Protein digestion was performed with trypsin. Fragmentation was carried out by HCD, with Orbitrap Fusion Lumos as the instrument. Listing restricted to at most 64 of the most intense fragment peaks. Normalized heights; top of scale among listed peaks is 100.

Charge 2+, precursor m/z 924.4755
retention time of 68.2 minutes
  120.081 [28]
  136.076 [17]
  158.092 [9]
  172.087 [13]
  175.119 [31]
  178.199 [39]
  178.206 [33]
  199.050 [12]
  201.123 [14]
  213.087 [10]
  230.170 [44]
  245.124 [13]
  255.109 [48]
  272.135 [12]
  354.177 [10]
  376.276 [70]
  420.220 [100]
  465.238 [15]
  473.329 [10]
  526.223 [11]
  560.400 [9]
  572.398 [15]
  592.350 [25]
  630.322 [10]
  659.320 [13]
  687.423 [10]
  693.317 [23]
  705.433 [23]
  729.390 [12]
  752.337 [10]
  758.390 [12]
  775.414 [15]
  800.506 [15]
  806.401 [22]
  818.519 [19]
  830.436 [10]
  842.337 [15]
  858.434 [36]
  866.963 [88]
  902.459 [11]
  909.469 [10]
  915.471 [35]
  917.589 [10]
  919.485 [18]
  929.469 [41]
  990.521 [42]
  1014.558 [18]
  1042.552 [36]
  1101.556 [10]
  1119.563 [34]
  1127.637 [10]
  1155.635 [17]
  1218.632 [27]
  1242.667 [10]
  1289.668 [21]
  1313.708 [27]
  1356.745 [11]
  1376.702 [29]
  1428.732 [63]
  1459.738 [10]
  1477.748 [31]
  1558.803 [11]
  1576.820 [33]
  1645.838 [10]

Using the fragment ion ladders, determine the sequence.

The precursor's neutral mass is 1846.936 Da, given m/z 924.4755 and charge 2+.

The y-ion series, read from the C-terminus, with a start of 19.018 (water plus a proton):
y1 175.119: +156.101 = R
y 420.220: +245.101 = a gap that could be M + N
y 693.317: +273.097 = a gap that could be C(+57.02) + L/I, or S + W
y 806.401: +113.084 = L/I
y 919.485: +113.084 = L/I
y 990.521: +71.036 = A
y 1119.563: +129.042 = E
y 1218.632: +99.069 = V
y 1289.668: +71.036 = A
y 1376.702: +87.034 = S
y 1477.748: +101.046 = T
y 1576.820: +99.072 = V
Spacing between the final y ion and MH+: 271.12 = a gap that could be D + R

Here is the b series, read from the N-terminus and starting from a proton (1.007):
b2 272.135: +271.128 = a gap that could be D + R
b 630.322: +358.187 = a gap of unknown composition
b 729.390: +99.068 = V
b 858.434: +129.044 = E
b 929.469: +71.035 = A
b 1042.552: +113.083 = L/I
b 1155.635: +113.083 = L/I
b 1242.667: +87.032 = S
b 1313.708: +71.041 = A
b 1428.732: +115.024 = D

These singly charged ions give only part of the sequence: <271.128>VTSAVEALLSAD<245.101>R. Read L as L or I.

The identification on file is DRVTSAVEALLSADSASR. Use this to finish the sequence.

DR weighs 271.128, for the gap of 271.128.
SAS weighs 245.101, for the gap of 245.101.
Peptide mass: 1846.938 Da (calculated).

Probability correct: 0.99
Explained peaks: 175.119 -> y1 | 420.220 -> y4 | 693.317 -> y7 | 806.401 -> y8 | 919.485 -> y9 | 990.521 -> y10 | 1119.563 -> y11 | 1218.632 -> y12 | 1289.668 -> y13 | 1376.702 -> y14 | 1477.748 -> y15 | 1576.820 -> y16 | 866.963 -> y17²⁺ | 272.135 -> b2 | 630.322 -> b6 | 729.390 -> b7 | 858.434 -> b8 | 929.469 -> b9 | 465.238 -> b9²⁺ | 1042.552 -> b10 | 1155.635 -> b11 | 1242.667 -> b12 | 1313.708 -> b13 | 1428.732 -> b14 | 758.390 -> b15²⁺ | 158.092 -> y1-NH3 | 245.124 -> y2-NH3 | 902.459 -> y9-NH3 | 1101.556 -> y11-H2O | 1459.738 -> y15-H2O | 1558.803 -> y16-H2O | 255.109 -> b2-NH3 | 354.177 -> b3-NH3 | 830.436 -> a8 | 1014.558 -> a10 | 1127.637 -> a11 | 915.471 -> precursor-H2O²⁺ | 201.123 -> int(VT)